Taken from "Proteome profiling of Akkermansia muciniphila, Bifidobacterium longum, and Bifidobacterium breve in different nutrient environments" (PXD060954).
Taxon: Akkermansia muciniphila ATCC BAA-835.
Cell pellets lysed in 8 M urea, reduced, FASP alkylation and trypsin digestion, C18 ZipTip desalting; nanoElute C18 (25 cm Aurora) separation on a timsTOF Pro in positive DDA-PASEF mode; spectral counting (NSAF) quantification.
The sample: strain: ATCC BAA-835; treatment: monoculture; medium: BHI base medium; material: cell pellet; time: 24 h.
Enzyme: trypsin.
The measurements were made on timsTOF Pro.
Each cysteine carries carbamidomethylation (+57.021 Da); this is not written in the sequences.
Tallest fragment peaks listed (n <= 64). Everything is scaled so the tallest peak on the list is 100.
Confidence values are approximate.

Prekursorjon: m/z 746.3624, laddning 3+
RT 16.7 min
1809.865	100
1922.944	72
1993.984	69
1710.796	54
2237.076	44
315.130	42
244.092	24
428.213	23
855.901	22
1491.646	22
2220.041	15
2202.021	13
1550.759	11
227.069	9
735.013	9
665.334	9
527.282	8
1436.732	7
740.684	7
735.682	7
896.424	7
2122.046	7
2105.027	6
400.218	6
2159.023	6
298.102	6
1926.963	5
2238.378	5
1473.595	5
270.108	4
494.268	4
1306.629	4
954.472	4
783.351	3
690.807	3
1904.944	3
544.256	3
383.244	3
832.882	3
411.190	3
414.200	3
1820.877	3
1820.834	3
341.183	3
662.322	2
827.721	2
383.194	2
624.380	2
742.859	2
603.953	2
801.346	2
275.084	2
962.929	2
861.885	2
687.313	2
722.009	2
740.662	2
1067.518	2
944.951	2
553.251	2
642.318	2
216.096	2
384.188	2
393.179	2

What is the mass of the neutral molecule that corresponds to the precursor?
Neutral mass = 3 × (m/z − 1.00728) = 2236.065 Da.

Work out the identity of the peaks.
216.096 a2, 227.069 b2-NH3, 244.092 b2, 298.102 b3-NH3, 315.130 b3, 383.244 y3, 400.218 a4, 411.190 b4-NH3, 428.213 b4, 494.268 y4-NH3, 527.282 b5, 624.380 y5, 662.322 y11^2+, 665.334 y17^3+, 687.313 b6, 740.684 parent-NH3^3+, 783.351 b7-H2O, 801.346 b7, 855.901 y14^2+, 896.424 b8-H2O, 1306.629 y11-NH3, 1436.732 y12, 1550.759 y13, 1710.796 y14, 1809.865 y15, 1904.944 y16-H2O, 1922.944 y16, 1993.984 y17, 2105.027 y18-NH3, 2122.046 y18, 2237.076 parent

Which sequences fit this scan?
DQAIVCNIGHFDNEIQVHK (prob. 99%)